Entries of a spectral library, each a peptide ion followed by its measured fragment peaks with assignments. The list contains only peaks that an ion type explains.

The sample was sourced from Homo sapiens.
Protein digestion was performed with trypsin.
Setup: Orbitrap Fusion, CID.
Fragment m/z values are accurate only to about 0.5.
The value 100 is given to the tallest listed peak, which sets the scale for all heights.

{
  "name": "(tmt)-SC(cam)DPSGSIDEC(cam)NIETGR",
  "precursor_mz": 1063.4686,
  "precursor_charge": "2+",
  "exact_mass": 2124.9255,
  "msms": [[476.9, 4, "b2"], [591.9, 89, "b3"], [592.8, 29, "b3 13C"], [849.0, 9, "y7"], [849.9, 4, "y7 13C"], [920.0, 3, "b7"], [978.0, 41, "y8"], [979.0, 22, "y8 13C"], [1033.1, 6, "b8"], [1034.1, 3, "b8 13C"], [1093.0, 4, "y9"], [1148.1, 31, "b9"], [1149.1, 18, "b9 13C"], [1277.2, 5, "b10"], [1278.1, 4, "b10 13C"], [1350.2, 4, "y12"], [1516.3, 6, "y14-18"], [1517.3, 8, "y14-17"], [1518.3, 4, "y14-17 13C"], [1534.4, 100, "y14"], [1535.3, 87, "y14 13C"], [1793.5, 5, "b14"], [1794.5, 5, "b14 13C"]]
}
Match confidence: 99%

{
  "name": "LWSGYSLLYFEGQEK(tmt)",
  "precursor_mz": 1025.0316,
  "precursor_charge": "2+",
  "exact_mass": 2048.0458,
  "msms": [[375.9, 10, "y1"], [504.9, 12, "y2"], [632.9, 9, "y3"], [690.0, 58, "y4"], [691.0, 12, "y4 13C"], [807.0, 11, "b7"], [819.0, 47, "y5"], [820.0, 15, "y5 13C"], [875.0, 14, "y13^2"], [902.0, 20, "b8-18"], [920.1, 23, "b8"], [921.0, 10, "b8 13C"], [966.1, 89, "y6"], [967.1, 32, "y6 13C"], [1065.1, 14, "b9-18"], [1083.2, 22, "b9"], [1084.1, 10, "b9 13C"], [1129.2, 100, "y7"], [1130.1, 44, "y7 13C"], [1212.2, 7, "b10-18"], [1230.3, 14, "b10"], [1231.2, 8, "b10 13C"], [1242.3, 45, "y8"], [1243.2, 20, "y8 13C"], [1341.3, 7, "b11-18"], [1355.4, 12, "y9"], [1356.3, 12, "y9 13C"], [1359.3, 15, "b11"], [1360.3, 14, "b11 13C"], [1442.4, 20, "y10"], [1443.4, 9, "y10 13C"], [1544.4, 12, "b13"], [1545.4, 7, "b13 13C"], [1673.5, 10, "b14"], [1674.5, 9, "b14 13C"]]
}
Match confidence: 99%

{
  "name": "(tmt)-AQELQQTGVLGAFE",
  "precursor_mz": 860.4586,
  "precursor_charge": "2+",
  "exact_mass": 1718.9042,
  "msms": [[422.8, 22, "y4"], [535.9, 52, "y5"], [671.0, 50, "b4"], [691.9, 19, "y7"], [793.0, 28, "y8"], [799.0, 35, "b5"], [927.1, 34, "b6"], [1028.2, 30, "b7"], [1049.1, 29, "y10"], [1184.3, 100, "b9"], [1185.2, 44, "b9 13C"], [1297.4, 73, "b10"], [1298.4, 38, "b10 13C"], [1425.5, 26, "b12"]]
}
Match confidence: 99%